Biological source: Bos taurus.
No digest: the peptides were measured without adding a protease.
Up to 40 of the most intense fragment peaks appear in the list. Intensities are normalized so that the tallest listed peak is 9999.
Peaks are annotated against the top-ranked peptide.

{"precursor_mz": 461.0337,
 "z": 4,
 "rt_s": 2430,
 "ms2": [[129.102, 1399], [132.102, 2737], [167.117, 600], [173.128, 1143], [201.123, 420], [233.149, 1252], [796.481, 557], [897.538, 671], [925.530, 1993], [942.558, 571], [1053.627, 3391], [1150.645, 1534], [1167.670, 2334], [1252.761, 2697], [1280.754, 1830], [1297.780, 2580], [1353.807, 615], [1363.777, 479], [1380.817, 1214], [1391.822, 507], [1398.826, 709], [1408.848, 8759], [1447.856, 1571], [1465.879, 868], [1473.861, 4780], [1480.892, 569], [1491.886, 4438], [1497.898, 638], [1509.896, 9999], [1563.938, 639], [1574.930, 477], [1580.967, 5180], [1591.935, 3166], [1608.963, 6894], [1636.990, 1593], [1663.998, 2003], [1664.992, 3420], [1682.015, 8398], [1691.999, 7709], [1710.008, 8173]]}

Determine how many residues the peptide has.
The peptide is 15 residues long.

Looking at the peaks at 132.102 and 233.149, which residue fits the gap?
The spacing of 101.047 matches threonine (T), whose residue mass is 101.048.

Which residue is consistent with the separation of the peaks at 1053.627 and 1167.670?
Measured gap 114.043 versus residue mass 114.043: a match to asparagine (N).

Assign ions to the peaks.
y1 +L 132.10
y2 +T 233.15
b7 925.53
b8 +K 1053.63
b9 +N 1167.67
b10 +L 1280.75
b11 +K 1408.85
b12 +T 1509.90
b13 +V 1608.96
b14 +T 1710.01
b9-17 1150.65
b11-17 1391.82
b12-18 1491.89
b13-17 1591.94
b14-18 1692.00
a7 897.54
a10 1252.76
a13 1580.97
a14 1682.02
int. TV-28 173.13
int. TV 201.12

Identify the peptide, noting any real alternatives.
ARRLIWEKNLKTVTL
Posterior probability: 99%

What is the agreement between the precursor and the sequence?
The deviation from the calculated m/z of 461.0334 is +0.5 ppm.